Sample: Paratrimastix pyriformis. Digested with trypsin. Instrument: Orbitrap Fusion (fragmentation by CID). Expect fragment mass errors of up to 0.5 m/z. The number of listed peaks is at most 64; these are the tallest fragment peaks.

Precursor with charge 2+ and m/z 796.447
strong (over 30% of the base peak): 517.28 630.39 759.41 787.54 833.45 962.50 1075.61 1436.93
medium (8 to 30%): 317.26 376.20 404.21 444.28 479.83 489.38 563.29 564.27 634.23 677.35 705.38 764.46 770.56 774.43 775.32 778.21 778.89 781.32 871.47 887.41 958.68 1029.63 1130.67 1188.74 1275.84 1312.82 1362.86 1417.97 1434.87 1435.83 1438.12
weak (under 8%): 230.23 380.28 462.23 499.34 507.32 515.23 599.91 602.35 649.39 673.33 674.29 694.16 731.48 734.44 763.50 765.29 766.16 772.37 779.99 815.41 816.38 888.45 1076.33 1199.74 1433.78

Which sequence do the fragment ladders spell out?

The precursor appears at m/z 796.447 with charge 2+; its neutral mass is 1590.879 Da.

Take water plus a proton (19.018) as the start and read the y series from the C-terminus:
y ion 462.23: +443.21 = an open gap
y ion 563.29: +101.06 = T
y ion 634.23: +70.94 = A
y ion 705.38: +71.15 = A
y ion 833.45: +128.07 = Q
y ion 962.50: +129.05 = E
y ion 1075.61: +113.11 = L/I
y ion 1188.74: +113.13 = L/I
y ion 1275.84: +87.10 = S
Mass difference, last y ion to MH+: 316.05 = S with the terminal +229.16

b ions, from the N-terminus, starting at a proton (1.007):
b1 317.26: +316.25 = S with the terminal +229.16
b2 404.21: +86.95 = S
b3 517.28: +113.07 = L/I
b4 630.39: +113.11 = L/I
b5 759.41: +129.02 = E
b6 887.41: +128.00 = Q
b8 1029.63: +142.22 = maybe A + A
b9 1130.67: +101.04 = T
Remainder from the last b ion to MH+ minus water: 443.21 = an open gap

Putting the steps together: (tmt)-SSLLEQAAT[gap 443.21]. This is not a full sequence. Leu and Ile weigh the same, so both are written L.

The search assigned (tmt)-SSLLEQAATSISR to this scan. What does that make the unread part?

443.21: SISR, 443.249 by calculation
Calculated mass 1590.878 Da; observed 1590.879 Da.

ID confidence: 99%
What each peak is:
ion	m/z
b(1)	317.26
a(2)	376.20
b(2)	404.21
y(4)-H2O	444.28
y(4)	462.23
a(3)	489.38
b(3)-H2O	499.34
b(3)	517.28
y(5)	563.29
a(4)	602.35
b(4)	630.39
y(6)	634.23
y(7)	705.38
a(5)	731.48
b(5)	759.41
precursor-H2O++	787.54
y(8)-H2O	815.41
y(8)-NH3	816.38
y(8)	833.45
b(6)	887.41
b(6) M+1	888.45
y(9)	962.50
b(8)	1029.63
y(10)	1075.61
b(9)	1130.67
y(11)	1188.74
b(10)-H2O	1199.74
y(12)	1275.84
b(11)-H2O	1312.82